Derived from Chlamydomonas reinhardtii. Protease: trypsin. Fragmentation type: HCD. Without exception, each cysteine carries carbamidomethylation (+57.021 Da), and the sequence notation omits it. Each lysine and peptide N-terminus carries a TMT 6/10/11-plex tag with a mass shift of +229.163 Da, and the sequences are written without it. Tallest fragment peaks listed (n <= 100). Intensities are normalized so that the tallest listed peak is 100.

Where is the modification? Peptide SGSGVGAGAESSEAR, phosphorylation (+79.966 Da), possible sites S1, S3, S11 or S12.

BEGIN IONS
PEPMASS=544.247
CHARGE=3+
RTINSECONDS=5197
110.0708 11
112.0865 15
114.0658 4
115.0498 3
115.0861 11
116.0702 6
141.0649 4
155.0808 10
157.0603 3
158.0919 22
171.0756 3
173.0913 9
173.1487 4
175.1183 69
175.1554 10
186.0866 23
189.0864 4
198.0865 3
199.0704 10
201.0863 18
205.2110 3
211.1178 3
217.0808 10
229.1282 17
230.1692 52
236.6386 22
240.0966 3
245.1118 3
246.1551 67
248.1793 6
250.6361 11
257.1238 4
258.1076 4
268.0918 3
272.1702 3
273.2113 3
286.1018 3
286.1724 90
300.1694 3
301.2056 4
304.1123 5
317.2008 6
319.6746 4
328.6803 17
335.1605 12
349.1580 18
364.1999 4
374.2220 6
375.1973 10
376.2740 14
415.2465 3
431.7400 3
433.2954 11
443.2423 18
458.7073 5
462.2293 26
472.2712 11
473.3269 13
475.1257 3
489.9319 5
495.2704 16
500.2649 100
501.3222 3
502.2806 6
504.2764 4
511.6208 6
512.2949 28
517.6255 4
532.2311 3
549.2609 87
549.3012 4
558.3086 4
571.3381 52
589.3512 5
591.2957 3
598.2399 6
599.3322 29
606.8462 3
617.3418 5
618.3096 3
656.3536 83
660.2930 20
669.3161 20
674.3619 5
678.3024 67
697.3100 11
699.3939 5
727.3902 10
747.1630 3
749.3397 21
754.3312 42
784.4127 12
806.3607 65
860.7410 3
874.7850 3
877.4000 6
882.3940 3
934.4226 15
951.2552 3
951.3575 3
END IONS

Position of the modification: S3. Written out: SGS(+79.97)GVGAGAESSEAR. b(1) at 317.2008 and b(2) at 374.2220 can be matched with the modification on S3, but not with it on S1. The ion evidence from y(5) at 549.2609, y(6) at 678.3024 and y(8) at 806.3607 matches a modified S3 and not a modification on S11. The ions y(5) at 549.2609, y(6) at 678.3024 and y(8) at 806.3607 fit S3 and not S12.

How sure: firm, 99%
What each peak is:
y(1): 175.1183
y(2): 246.1551
y(3): 375.1973
y(4): 462.2293
y(5): 549.2609
y(6): 678.3024
y(7): 749.3397
y(8): 806.3607
y(9): 877.4000
y(10): 934.4226
b(1): 317.2008
b(2): 374.2220
b(4): 598.2399
b(5): 697.3100
b(6): 754.3312
b(8): 882.3940
y(1)-17: 158.0919
y(2)-17: 229.1282
y(5)-17: 532.2311
y(6)-18: 660.2930
y(10)-18^2+: 458.7073
b(3)-98: 443.2423
b(4)-98: 500.2649
b(5)-98: 599.3322
b(6)-98: 656.3536
b(7)-98: 727.3902
b(8)-98: 784.4127
a(5): 669.3161
int. AE-28: 173.0913
int. GAG: 186.0866
int. ES-28: 189.0864
int. ES-18: 199.0704
int. AE: 201.0863
int. ES: 217.0808
int. GAE-18: 240.0966
int. GAGA: 257.1238
int. GAE: 258.1076
int. ESS-18: 286.1018
int. ESS: 304.1123
Imm-R-17: 112.0865
tag ion: 230.1692